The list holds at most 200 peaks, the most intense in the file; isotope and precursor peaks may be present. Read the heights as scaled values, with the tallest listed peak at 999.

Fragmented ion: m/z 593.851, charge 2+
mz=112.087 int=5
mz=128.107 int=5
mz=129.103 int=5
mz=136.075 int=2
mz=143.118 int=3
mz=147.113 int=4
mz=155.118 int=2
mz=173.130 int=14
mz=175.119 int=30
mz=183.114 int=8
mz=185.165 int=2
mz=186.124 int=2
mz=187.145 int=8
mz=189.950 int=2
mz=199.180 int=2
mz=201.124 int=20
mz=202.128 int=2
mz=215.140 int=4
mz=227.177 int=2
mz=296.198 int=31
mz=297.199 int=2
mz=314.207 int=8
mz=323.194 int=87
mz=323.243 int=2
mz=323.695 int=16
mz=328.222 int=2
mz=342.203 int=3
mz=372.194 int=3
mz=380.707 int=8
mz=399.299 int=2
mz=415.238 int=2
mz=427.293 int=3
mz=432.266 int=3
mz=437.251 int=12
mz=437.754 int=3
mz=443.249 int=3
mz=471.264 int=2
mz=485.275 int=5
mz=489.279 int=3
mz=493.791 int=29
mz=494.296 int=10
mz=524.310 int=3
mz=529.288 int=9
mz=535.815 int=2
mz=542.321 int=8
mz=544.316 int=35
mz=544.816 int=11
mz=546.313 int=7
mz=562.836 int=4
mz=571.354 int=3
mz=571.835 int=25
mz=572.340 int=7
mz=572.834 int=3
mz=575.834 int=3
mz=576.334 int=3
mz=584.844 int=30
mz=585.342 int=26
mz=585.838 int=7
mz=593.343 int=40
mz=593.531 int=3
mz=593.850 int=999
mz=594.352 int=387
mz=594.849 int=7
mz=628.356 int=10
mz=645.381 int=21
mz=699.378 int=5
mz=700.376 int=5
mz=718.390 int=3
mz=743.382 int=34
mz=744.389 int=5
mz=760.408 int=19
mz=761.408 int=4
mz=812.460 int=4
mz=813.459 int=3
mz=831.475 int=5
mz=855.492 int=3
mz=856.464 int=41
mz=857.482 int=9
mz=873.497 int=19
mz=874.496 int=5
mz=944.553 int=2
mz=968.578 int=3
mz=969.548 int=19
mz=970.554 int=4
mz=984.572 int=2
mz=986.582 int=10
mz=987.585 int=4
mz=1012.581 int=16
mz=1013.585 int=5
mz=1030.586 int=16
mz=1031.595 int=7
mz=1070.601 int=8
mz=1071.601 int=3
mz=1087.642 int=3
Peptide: VTILDVNTRR 0.98
Mods: none | Calculated monoisotopic mass: 1185.6830 Da | Precursor neutral mass: 1185.687 Da
Peak annotations:
y1 175.119
y3 432.266
y4 546.313
y5 645.381
y5++ 323.194
y6 760.408
y6++ 380.707
y7 873.497
y7++ 437.251
y8 986.582
y8++ 493.791
y9++ 544.316
b2 201.124
b3 314.207
b4 427.293
b5 542.321
b9 1012.581
y3-NH3 415.238
y4-NH3 529.288
y5-NH3 628.356
y6-NH3 743.382
y6-NH3++ 372.194
y8-NH3 969.548
y8-NH3++ 485.275
y9-NH3 1070.601
b2-H2O 183.114
b3-H2O 296.198
b5-H2O 524.310
a2 173.130
a4 399.299
p-H2O++ 584.844
p++ 593.850
internal TI-CO 187.145
internal IL-CO 199.180
internal TI 215.140
internal IL 227.177
internal TIL 328.222
internal ILD 342.203
internal TILD 443.249
immonium R-NH3 112.087
b2 isotope 202.128
b3-H2O isotope 297.199
y5++ isotope 323.695
y7++ isotope 437.754
y8++ isotope 494.296
y9++ isotope 544.816
p-H2O++ isotope 585.342
p++ isotope 594.352
p++ 2nd isotope 594.849
y6-NH3 isotope 744.389
y6 isotope 761.408
y7 isotope 874.496
y8-NH3 isotope 970.554
y8 isotope 987.585
b9 isotope 1013.585
y9-NH3 isotope 1071.601

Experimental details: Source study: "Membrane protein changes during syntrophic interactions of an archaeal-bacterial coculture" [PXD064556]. Species listed for the study: Nitratidesulfovibrio vulgaris str. Hildenborough and Methanococcus maripaludis S2. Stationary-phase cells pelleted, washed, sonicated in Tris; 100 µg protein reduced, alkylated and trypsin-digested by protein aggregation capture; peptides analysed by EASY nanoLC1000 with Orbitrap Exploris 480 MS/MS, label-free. Experimental condition: treatment: monoculture; material: whole cells; medium: CCMA medium, anaerobic, 37 °C; time: stationary phase. The digesting enzyme was trypsin. Instrument: Orbitrap Exploris 480, HCD.